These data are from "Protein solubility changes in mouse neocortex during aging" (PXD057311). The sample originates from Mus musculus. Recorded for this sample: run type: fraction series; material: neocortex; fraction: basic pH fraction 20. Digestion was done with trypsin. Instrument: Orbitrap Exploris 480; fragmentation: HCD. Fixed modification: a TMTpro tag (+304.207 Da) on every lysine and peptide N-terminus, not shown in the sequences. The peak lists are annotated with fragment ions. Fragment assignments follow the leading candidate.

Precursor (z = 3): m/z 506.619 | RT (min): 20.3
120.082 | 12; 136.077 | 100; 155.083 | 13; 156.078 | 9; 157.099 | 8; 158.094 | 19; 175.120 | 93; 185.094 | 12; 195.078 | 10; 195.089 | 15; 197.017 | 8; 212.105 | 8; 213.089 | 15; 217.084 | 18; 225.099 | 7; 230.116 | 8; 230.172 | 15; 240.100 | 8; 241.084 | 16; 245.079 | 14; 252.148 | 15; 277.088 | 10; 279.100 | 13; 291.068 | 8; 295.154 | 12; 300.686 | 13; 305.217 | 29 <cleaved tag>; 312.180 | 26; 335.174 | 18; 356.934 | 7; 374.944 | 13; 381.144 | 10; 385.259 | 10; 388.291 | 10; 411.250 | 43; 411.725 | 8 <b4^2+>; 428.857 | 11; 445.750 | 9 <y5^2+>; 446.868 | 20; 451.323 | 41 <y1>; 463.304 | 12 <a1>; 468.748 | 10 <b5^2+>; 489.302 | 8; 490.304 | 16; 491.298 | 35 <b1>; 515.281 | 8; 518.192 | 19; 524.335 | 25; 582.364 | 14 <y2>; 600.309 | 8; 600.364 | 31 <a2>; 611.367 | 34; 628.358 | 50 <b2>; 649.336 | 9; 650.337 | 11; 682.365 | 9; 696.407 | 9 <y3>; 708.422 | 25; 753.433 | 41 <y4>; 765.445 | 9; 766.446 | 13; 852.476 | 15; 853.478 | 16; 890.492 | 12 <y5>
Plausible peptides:
#1 WHHGNMK - 99%
Backbone bonds with an ion: 6 of 6; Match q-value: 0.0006; Protein match: CBP80/20-dependent translation initiation factor (Ctif, Q6PEE2); Position in protein: 250-256; Organism: Mus musculus; Neutral mass: 1516.835 Da